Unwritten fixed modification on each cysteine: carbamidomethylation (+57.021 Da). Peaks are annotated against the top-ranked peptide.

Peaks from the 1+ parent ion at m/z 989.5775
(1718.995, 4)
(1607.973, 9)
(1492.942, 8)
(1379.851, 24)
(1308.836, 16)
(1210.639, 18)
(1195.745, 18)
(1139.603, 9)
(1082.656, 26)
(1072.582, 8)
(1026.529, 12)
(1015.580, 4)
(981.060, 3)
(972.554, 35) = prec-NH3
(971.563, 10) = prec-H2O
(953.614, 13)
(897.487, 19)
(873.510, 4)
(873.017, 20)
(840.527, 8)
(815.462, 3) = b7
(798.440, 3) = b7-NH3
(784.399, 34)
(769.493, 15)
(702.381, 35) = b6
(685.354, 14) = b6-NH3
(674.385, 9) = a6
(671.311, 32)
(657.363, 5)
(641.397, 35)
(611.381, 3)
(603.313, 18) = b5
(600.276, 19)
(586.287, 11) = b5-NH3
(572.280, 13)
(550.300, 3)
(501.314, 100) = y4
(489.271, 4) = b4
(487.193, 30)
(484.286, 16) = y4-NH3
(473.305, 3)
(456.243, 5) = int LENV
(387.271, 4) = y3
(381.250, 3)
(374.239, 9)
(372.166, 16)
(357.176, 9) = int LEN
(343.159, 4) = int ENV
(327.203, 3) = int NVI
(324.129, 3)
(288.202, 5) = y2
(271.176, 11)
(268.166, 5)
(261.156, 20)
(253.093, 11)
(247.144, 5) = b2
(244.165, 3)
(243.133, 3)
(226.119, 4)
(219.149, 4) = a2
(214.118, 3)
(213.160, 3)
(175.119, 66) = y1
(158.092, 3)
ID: VFLENVIR
Confidence: 99%
Lower-ranked matches: none
Mods: none
Formula: C46H76N12O12
Monoisotopic mass: 988.5706 Da
Explained intensity: 41%
Backbone bonds with an ion: 5 of 7
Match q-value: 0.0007
Order taken from the database: V1-F2, L3-E4

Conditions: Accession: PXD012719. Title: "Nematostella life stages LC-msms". In terms of species, the sample is from Nematostella vectensis. The enzyme used for digestion was trypsin. Instrument = Q Exactive. Peaks come from MaxQuant's processed lists, in which most multiply charged fragments are given as 1+.